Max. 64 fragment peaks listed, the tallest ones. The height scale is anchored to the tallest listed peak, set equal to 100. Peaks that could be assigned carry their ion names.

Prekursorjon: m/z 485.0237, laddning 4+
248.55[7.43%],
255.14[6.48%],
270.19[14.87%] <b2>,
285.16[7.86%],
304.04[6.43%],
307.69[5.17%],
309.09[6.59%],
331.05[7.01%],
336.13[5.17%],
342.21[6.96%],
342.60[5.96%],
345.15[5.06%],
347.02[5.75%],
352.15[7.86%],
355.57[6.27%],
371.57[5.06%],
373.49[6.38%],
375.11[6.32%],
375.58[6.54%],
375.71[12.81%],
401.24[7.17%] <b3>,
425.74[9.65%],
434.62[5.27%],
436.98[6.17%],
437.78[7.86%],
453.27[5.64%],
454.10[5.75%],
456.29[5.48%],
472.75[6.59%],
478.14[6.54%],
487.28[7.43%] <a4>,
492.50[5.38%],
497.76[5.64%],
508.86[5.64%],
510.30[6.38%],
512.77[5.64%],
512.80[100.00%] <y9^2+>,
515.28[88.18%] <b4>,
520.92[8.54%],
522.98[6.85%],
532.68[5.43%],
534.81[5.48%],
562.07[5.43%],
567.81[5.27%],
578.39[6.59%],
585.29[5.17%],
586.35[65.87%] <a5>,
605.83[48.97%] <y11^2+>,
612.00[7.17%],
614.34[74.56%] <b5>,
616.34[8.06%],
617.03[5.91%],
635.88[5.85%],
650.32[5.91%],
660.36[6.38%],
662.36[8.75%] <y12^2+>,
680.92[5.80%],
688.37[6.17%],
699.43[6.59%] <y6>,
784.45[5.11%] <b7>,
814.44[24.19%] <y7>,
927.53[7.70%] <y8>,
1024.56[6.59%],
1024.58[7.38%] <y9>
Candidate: RIMNVIGEPIDERGPIK, near certain, 99%
Mods: none | Chemical formula: C84H145N25O25S | Intensity explained: 59% | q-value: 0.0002 | Precursor neutral mass: 1936.066 Da | Order not shown by the fragments: R1-I2, E12-K17

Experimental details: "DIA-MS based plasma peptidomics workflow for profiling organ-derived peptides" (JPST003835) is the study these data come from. Species: Mus musculus. The sample: material: kidney; extract: endogenous peptide extract. No protease digestion was performed before the peptides were measured. Instrument of acquisition: timsTOF HT.